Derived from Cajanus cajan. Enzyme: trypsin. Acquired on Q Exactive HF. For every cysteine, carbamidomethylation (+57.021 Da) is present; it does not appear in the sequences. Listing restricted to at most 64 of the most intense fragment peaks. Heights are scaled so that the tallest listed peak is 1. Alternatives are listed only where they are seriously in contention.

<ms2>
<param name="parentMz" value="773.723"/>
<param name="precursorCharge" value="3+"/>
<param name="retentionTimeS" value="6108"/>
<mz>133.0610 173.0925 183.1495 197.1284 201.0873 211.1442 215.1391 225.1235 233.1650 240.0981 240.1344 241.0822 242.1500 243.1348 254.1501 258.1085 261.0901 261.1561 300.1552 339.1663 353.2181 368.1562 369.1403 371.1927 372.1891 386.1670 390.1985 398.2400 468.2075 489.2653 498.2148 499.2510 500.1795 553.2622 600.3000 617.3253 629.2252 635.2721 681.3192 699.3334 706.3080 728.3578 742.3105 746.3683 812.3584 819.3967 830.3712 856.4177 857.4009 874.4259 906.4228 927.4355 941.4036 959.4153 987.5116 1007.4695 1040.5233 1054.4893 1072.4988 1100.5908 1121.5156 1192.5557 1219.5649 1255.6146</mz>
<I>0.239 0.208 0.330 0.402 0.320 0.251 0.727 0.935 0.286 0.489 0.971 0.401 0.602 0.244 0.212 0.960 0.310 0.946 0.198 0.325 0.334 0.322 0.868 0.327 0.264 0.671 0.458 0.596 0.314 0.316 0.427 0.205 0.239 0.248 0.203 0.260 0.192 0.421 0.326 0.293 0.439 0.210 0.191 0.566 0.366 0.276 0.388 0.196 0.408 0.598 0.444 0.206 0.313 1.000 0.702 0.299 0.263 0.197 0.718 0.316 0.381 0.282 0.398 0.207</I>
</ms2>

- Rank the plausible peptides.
  EAIQEQMELFLLQEQVEKN
Confidence: 99%
Runners-up: -

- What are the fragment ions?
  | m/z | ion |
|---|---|
| 959.4153 | b_8+ |
| 258.1085 | internal QE |
| 261.1561 | y_2+ |
| 225.1235 | internal EL-H2O |
| 215.1391 | internal EL-CO |
| 1072.4988 | b_9+ |
| 987.5116 | y_8+ |
| 386.1670 | internal QEQ |
| 242.1500 | internal IQ |
| 874.4259 | y_7+ |
| 746.3683 | y_6+ |
| 240.0981 | internal QE-H2O |
| 390.1985 | y_3+ |
| 857.4009 | y_7-NH3+ |
| 1219.5649 | b_10+ |
| 830.3712 | b_7+ |
| 812.3584 | b_7-H2O+ |
| 371.1927 | internal IQE |
| 681.3192 | b_6-H2O+ |
| 368.1562 | internal QEQ-H2O |
| 201.0873 | b_2+ |
| 489.2653 | y_4+ |
| 1100.5908 | y_9+ |
| 941.4036 | b_8-H2O+ |
| 261.0901 | internal ME |
| 699.3334 | b_6+ |
| 372.1891 | y_3-H2O+ |
| 617.3253 | y_5+ |
| 553.2622 | b_5-H2O+ |
| 243.1348 | internal EL |
| 133.0610 | y_1+ |
| 728.3578 | y_6-H2O+ |
| 173.0925 | a_2+ |
| 499.2510 | internal IQEQ |
| 600.3000 | y_5-NH3+ |
| 1054.4893 | b_9-H2O+ |
| 856.4177 | y_7-H2O+ |

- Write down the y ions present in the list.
  y1, y2, y3, y4, y5, y6, y7, y8 and y9.

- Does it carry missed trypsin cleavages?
  After K18; 1 in total.

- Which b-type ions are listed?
  b2, b6, b7, b8, b9 and b10.

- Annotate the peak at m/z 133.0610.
  m/z 133.0610 is labelled y_1+, which refers to the last residue (N), charge 1+.